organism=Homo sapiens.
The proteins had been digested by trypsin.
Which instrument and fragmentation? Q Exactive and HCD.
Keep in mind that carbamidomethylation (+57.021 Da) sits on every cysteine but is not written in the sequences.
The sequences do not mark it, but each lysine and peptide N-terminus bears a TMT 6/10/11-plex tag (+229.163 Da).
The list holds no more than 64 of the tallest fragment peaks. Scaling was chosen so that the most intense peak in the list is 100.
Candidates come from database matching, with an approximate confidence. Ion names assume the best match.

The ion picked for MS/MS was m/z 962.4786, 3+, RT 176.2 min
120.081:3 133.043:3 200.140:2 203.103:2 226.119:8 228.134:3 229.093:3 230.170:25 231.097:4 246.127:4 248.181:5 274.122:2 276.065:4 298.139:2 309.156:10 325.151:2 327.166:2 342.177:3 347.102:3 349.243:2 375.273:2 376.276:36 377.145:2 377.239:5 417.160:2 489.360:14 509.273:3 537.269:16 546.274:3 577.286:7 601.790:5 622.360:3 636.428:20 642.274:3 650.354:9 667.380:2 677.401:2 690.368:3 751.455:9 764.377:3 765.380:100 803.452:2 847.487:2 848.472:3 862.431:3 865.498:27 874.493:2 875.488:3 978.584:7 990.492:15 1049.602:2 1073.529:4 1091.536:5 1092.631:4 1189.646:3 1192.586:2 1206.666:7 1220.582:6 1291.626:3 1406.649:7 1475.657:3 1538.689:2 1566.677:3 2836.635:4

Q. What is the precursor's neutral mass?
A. Neutral mass: 2884.414 Da; formula: (m/z − 1.00728) × 3.

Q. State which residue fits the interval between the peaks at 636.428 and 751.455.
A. Gap 115.027: aspartate (D), residue mass 115.027.

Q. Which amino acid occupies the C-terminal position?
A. K (lysine).

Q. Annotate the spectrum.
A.
m/z 765.380: b4
m/z 376.276: y1
m/z 865.498: y5
m/z 230.170: cleaved tag
m/z 636.428: y3
m/z 537.269: b2
m/z 990.492: b6
m/z 489.360: y2
m/z 309.156: internal PQT-H2O
m/z 751.455: y4
m/z 650.354: b3
m/z 226.119: internal PQ
m/z 978.584: y6
m/z 1406.649: b10
m/z 1206.666: y8
m/z 1220.582: b8
m/z 377.239: b1
m/z 1091.536: b7
m/z 1092.631: y7
m/z 246.127: internal CL-CO
m/z 1073.529: b7-H2O
m/z 231.097: internal TE
m/z 276.065: internal DC
m/z 1189.646: y8-NH3
m/z 229.093: internal NN
m/z 642.274: internal PQTEAD
m/z 133.043: imm C(cam)
m/z 862.431: b5
m/z 622.360: a3
m/z 120.081: imm F
m/z 1291.626: b9
m/z 848.472: y5-NH3
m/z 342.177: internal INN
m/z 347.102: internal ADC
m/z 1566.677: b11
m/z 509.273: a2
m/z 228.134: internal IN
m/z 327.166: internal PQT
m/z 349.243: a1
m/z 847.487: y5-H2O
m/z 377.145: internal NDF
m/z 1538.689: a11
m/z 1192.586: a8
m/z 417.160: internal TEAD
m/z 203.103: internal TE-CO
m/z 200.140: internal IN-CO
m/z 274.122: internal CL

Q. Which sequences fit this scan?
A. FCLDPQTEADCINNINDFLK (very high)

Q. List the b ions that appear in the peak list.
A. b1, b2, b3, b4, b5, b6, b7, b8, b9, b10 and b11.

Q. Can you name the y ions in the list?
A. y1, y2, y3, y4, y5, y6, y7 and y8.